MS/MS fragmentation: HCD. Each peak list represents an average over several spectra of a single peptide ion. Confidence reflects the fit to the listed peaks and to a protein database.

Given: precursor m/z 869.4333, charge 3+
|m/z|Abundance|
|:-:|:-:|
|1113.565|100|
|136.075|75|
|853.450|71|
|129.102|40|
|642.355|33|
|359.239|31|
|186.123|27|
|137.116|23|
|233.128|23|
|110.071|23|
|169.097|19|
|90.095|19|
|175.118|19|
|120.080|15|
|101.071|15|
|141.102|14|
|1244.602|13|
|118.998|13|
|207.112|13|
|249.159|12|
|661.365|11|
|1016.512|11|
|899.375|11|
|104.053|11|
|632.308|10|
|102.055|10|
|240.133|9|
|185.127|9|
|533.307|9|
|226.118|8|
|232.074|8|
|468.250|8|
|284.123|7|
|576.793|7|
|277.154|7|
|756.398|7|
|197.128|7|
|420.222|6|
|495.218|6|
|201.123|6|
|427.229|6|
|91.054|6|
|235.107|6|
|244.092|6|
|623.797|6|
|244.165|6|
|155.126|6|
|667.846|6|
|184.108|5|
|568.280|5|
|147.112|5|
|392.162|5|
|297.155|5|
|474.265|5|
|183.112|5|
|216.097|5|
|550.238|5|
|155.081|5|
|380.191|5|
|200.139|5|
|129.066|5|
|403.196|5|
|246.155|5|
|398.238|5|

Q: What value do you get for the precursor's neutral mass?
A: The calculation (m/z − 1.00728) × 3 returns 2605.278 Da.

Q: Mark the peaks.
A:
- 101.071: immonium Q
- 102.055: immonium E
- 104.053: immonium M
- 136.075: immonium Y
- 141.102: int(PA-CO)
- 169.097: int(PA)
- 175.118: y1
- 185.127: int(IA)
- 200.139: int(AK)
- 207.112: a2
- 216.097: int(NE-CO)
- 235.107: b2
- 244.092: int(NE)
- 246.155: y2
- 284.123: int(PAD)
- 359.239: y3
- 380.191: int(PNPA)
- 392.162: int(MPY)
- 427.229: y8^2
- 468.250: int(PADIA)
- 474.265: y4
- 495.218: int(PNPAD)
- 568.280: b9^2
- 623.797: b10-NH3^2
- 632.308: b10^2
- 642.355: y6
- 756.398: y7
- 853.450: y8
- 1016.512: y9
- 1113.565: y10
- 1244.602: y11

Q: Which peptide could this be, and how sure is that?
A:
* YAKLQKNEC(cam)QVMPYPNPADIAR: secure, 99%

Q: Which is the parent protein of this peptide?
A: Dipeptide-binding protein (dppA, P23847), residues 254 to 275.

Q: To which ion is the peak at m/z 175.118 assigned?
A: That peak, m/z 175.118, is y1: the last residue (R), charge 1+.